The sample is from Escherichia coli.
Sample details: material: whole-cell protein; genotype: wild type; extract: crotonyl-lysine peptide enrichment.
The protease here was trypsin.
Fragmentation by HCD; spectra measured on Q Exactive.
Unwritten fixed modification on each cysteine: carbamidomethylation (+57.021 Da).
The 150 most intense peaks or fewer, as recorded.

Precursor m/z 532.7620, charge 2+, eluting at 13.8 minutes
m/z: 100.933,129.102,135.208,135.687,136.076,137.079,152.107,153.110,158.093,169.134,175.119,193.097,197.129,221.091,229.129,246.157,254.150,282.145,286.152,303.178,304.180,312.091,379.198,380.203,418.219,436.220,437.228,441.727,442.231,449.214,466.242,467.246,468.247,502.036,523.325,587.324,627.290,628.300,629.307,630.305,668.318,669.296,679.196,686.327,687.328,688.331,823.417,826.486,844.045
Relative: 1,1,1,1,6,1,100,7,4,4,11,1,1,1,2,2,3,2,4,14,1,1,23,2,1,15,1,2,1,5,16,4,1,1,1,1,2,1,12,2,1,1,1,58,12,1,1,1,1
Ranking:
1. (pyro)-QAK(cr)GYYGAR: almost certain, 99%
Modifications: cyclisation to pyroglutamate on the N-terminus and crotonylation on K3
Chemical formula: C49H69N13O14
Bonds covered: 7 of 8
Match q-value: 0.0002
Taxon: Escherichia coli
Neutral mass: 1063.509 Da
Residues the ladder does not order: Q1-A2
Peaks accounted for:
* 686.327 = y_6
* 379.198 = b_3
* 466.242 = y_4
* 436.220 = b_4
* 303.178 = y_3
* 687.328 = y_6 isotope
* 629.307 = y_5
* 175.119 = y_1
* 136.076 = Imm-Y
* 449.214 = y_4-NH3
* 158.093 = y_1-NH3
* 467.246 = y_4 isotope
* 286.152 = y_3-NH3
* 254.150 = K(cr)G internal
* 630.305 = y_5 isotope
* 441.727 = y_7^2+
* 380.203 = b_3 isotope
* 246.157 = y_2
* 229.129 = y_2-NH3
* 437.228 = b_4 isotope
* 688.331 = y_6 2nd isotope
* 442.231 = y_7^2+ isotope
* 669.296 = y_6-NH3
* 468.247 = y_4 2nd isotope
* 221.091 = GY internal
* 304.180 = y_3 isotope
* 193.097 = GY-CO internal
* 137.079 = Imm-Y isotope